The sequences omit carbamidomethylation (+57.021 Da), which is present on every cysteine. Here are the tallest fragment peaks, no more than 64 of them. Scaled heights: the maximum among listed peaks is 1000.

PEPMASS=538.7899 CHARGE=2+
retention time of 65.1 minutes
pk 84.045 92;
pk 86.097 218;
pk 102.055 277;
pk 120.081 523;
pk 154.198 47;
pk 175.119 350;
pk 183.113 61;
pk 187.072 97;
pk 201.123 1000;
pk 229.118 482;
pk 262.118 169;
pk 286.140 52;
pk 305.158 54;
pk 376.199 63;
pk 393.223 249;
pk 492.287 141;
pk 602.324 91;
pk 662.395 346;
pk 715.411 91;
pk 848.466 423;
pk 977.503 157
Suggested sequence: VEGEGLVAFR
Estimated confidence: 99%
PTMs: none
Elemental formula: C48H77N13O15
Calculated mass: 1075.5662 Da
Bonds covered: 7 of 9
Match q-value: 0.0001
Fragment annotation:
84.045,imm(E-H2O)
86.097,imm(L/I)
102.055,imm(E)
120.081,imm(F)
175.119,y(1)
187.072,int EG
201.123,a(2)
229.118,b(2)
286.140,b(3)
305.158,y(2)-NH3
376.199,y(3)-NH3
393.223,y(3)
492.287,y(4)
662.395,y(6)
848.466,y(8)
977.503,y(9)

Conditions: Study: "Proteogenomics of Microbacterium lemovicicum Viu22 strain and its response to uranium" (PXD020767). Sample origin: Microbacterium sp. LEw-1055. Shotgun proteomics of the bacterium Microbacterium lemovicicum Viu22 exposed to 10 µM uranyl nitrate versus an untreated control, sampled at 30 min, 4 h and 24 h. Proteins were identified against a database derived from the strain's complete genome. The sample: strain: Viu22. Proteolytic enzyme: trypsin. Spectra were acquired on Q Exactive HF.